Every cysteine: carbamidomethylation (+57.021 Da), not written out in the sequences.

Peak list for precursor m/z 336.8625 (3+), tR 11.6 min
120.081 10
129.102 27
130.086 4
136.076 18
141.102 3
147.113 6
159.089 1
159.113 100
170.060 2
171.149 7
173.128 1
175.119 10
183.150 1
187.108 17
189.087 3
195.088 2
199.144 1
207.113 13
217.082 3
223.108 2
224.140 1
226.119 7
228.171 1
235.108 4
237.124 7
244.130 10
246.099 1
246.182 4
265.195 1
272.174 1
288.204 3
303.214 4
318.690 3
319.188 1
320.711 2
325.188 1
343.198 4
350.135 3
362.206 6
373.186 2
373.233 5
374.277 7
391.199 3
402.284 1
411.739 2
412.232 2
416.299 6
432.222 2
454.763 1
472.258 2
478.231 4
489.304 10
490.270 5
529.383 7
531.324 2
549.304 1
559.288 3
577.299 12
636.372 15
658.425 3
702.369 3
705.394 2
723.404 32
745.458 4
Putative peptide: SVVSFDKVK (0.99)
PTMs: none | Calculated mass: 1007.5651 Da | Precursor mass error: +0.5 ppm | Cleavages seen: 7 of 8 | From protein: Scaffold attachment factor B1 (Safb, D3YXK2) | Residues: 623-631
Assigned peaks:
120.081 immonium F
129.102 y1-18
130.086 y1-17
147.113 y1
159.113 a2
171.149 int VV-28
187.108 b2
199.144 int VV
207.113 int SF-28
228.171 y2-18
235.108 int SF
244.130 int DK
246.182 y2
318.690 y5(2+)
343.198 int DKV
350.135 int SFD
362.206 y6(2+)
374.277 y3
391.199 int FDK
411.739 y7(2+)
478.231 int SFDK
489.304 y4
490.270 int FDKV
636.372 y5
705.394 y6-18
723.404 y6

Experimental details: This sample is of Mus musculus origin. Sample details: material: chromatoid body from testis; genotype: Smg6 germ-cell conditional knockout (Ngn3-Cre); extract: DDX4 immunoprecipitation (chromatoid body isolation). The proteins had been digested by trypsin. The fragmentation method was HCD, and the measurements were made on LTQ Orbitrap Elite.